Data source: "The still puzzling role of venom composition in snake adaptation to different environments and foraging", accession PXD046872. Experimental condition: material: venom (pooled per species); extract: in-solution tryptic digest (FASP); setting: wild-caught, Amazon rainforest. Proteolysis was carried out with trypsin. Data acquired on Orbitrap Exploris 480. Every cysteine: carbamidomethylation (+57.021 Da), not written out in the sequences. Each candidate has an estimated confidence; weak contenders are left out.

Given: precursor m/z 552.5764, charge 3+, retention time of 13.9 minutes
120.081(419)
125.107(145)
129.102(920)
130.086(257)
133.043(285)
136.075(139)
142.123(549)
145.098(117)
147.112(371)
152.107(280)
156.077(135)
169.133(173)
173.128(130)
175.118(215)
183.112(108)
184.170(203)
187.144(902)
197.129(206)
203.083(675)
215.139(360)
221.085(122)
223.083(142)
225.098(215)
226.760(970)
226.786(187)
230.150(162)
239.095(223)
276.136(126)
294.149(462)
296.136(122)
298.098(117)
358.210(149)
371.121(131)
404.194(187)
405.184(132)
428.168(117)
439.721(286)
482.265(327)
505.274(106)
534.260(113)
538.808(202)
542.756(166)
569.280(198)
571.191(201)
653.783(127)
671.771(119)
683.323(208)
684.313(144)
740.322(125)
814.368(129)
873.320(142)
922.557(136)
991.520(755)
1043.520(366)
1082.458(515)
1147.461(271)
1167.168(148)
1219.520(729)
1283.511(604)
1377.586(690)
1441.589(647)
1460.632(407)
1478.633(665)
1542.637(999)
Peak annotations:
147.112: y1
294.149: y2
569.280: y4
683.323: y5
1283.511: y10
1441.589: y12
1542.637: y13
215.139: b2
129.102: y1-H2O
130.086: y1-NH3
230.150: y2-CH4SO
358.210: y3-CH4SO
405.184: y3-NH3
1082.458: y9-CH4SO
1219.520: y10-CH4SO
1377.586: y12-CH4SO
1478.633: y13-CH4SO
197.129: b2-H2O
187.144: a2
296.136: internal ASH
120.081: F immonium
133.043: C(cam) immonium
Candidate: LTASHCDSTNFQM(+15.99)K
Confidence: confident
Modifications: oxidation on M13 | Monoisotopic mass: 1654.7079 Da | Precursor mass error: -0.3 ppm | Bonds covered: 7 of 13 | Termini: one end was not made by the enzyme | Stretches of unproven order: A3-S4, H5-T9, F11-Q12